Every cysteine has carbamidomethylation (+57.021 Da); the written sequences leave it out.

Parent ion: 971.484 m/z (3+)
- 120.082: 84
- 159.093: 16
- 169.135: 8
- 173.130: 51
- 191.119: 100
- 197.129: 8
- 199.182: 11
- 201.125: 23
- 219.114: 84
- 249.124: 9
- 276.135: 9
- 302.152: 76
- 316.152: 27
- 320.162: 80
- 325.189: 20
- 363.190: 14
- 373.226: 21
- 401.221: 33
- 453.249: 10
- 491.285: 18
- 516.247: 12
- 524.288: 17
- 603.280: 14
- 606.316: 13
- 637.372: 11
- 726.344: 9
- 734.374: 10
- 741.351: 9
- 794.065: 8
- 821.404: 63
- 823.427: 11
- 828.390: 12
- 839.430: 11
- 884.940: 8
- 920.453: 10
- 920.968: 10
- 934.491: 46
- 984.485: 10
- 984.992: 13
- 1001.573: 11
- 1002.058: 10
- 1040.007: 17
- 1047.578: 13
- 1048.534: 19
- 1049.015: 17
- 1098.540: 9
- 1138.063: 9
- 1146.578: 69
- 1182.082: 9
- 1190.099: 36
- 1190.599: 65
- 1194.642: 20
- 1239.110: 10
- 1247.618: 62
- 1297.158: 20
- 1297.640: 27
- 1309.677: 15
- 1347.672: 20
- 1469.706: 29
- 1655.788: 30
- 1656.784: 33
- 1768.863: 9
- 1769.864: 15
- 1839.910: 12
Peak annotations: 120.082 -> F immonium, 159.093 -> W immonium, 169.135 -> PV-28 internal, 173.130 -> TV-28 internal, 191.119 -> a2, 197.129 -> PV internal, 201.125 -> TV internal, 219.114 -> b2, 249.124 -> FT internal, 302.152 -> b3-18, 316.152 -> TVD internal, 320.162 -> b3, 325.189 -> PVQ internal, 363.190 -> y3, 401.221 -> b4-18, 453.249 -> PVQQ internal, 491.285 -> y4, 516.247 -> b5-18, 524.288 -> y9^2, 603.280 -> b6-18, 606.316 -> y5, 637.372 -> PVQQAL internal, 726.344 -> y12-18^2, 734.374 -> y6, 821.404 -> y7, 828.390 -> y13^2, 884.940 -> y14^2, 920.453 -> y15^2, 934.491 -> y8, 984.485 -> y16^2, 984.992 -> y16^2 13C, 1040.007 -> y17-17^2, 1047.578 -> y9, 1048.534 -> y17^2, 1138.063 -> y19-17^2, 1146.578 -> y19^2, 1190.099 -> y20^2, 1190.599 -> y20^2 13C, 1194.642 -> y10, 1239.110 -> y21-17^2, 1247.618 -> y21^2, 1297.158 -> y22^2, 1309.677 -> y11, 1347.672 -> y23^2, 1469.706 -> y12, 1655.788 -> y13, 1656.784 -> y13 13C, 1768.863 -> y14, 1769.864 -> y14 13C, 1839.910 -> y15
Interpretation: AFTVDSPVQQALWCDFIISQDKSEK [0.99]
Chemical formula: C130H198N32O42S; Calculated monoisotopic mass: 2911.4062 Da; Cleavages seen: 20 of 24

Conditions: The biological material was derived from Homo sapiens. The sample: extract: whole proteome; method: triplex SILAC (light/medium/heavy), basic reversed-phase fractionation, Q Exactive; silac mix: light DMSO, medium lenalidomide 1 uM, heavy lenalidomide 10 uM; fraction: 21. Proteins were digested with trypsin. Fragmentation was carried out by HCD.